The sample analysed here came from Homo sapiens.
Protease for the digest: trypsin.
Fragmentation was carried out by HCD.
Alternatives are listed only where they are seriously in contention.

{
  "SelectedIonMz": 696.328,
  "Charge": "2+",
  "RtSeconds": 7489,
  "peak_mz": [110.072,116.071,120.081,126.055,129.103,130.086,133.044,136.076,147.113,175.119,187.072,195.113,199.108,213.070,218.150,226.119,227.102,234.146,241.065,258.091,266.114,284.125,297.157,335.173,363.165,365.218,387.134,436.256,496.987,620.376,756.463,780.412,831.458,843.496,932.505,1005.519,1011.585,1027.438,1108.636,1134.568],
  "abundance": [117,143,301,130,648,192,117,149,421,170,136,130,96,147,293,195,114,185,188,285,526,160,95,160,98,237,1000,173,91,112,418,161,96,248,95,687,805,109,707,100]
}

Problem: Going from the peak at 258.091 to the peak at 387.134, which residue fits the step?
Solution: Here the gap is 129.043, a match for glutamate (E) with its residue mass of 129.043.

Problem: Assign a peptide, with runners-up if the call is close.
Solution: {"C[+57.0215]PEPQC[+57.0215]ALAFAK": "high"}

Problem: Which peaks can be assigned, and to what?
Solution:
  147.113 y1
  218.150 y2
  365.218 y3
  436.256 y4
  620.376 y6
  780.412 y7
  1005.519 y9
  1134.568 y10
  258.091 b2
  387.134 b3
  1027.438 b9
  129.103 y1-H2O
  130.086 y1-NH3
  133.044 a1
  199.108 PE-CO internal
  226.119 PQ internal
  227.102 PE internal
  120.081 imm F

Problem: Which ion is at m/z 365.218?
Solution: The signal at m/z 365.218 corresponds to y3, namely the last 3 residues (FAK), charge 1+.

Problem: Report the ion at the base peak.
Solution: The peak at m/z 387.134 belongs to b3, i.e. the first 3 residues (CPE), charge 1+.